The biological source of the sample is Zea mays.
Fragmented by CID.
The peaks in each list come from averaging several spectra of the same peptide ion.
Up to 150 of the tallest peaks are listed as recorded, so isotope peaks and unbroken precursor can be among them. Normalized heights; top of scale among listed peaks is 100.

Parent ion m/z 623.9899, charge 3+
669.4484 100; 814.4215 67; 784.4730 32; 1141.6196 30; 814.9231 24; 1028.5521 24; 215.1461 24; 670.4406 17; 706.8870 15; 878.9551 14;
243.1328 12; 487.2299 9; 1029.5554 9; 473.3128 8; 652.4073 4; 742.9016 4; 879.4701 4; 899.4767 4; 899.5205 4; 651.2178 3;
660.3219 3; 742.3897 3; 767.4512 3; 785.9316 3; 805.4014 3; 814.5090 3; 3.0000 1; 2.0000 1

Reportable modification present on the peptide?
No modification to report.

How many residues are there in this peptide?
Number of residues: 18.

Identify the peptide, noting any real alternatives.
IEGSAGDVLEDDPVGRLK [99%]

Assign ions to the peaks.
y4 at 473.3128; y6 at 669.4484; y7 at 784.4730; y8 at 899.4767; y9 at 1028.5521; y10 at 1141.6196; y13^2 at 706.8870; y14^2 at 742.3897; y15^2 at 785.9316; y16^2 at 814.4215; y17^2 at 878.9551; b2 at 243.1328; y6-17 at 652.4073; y7-17 at 767.4512; y16-18^2 at 805.4014; a2 at 215.1461; y6 isotope at 670.4406; y14^2 isotope at 742.9016; y16^2 isotope at 814.9231; y17^2 isotope at 879.4701; y9 isotope at 1029.5554

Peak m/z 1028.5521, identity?
The signal at m/z 1028.5521 is annotated y9: the last 9 residues (EDDPVGRLK), charge 1+.

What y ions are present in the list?
y4, y6, y7, y8, y9, y10, y13, y14, y15, y16 and y17.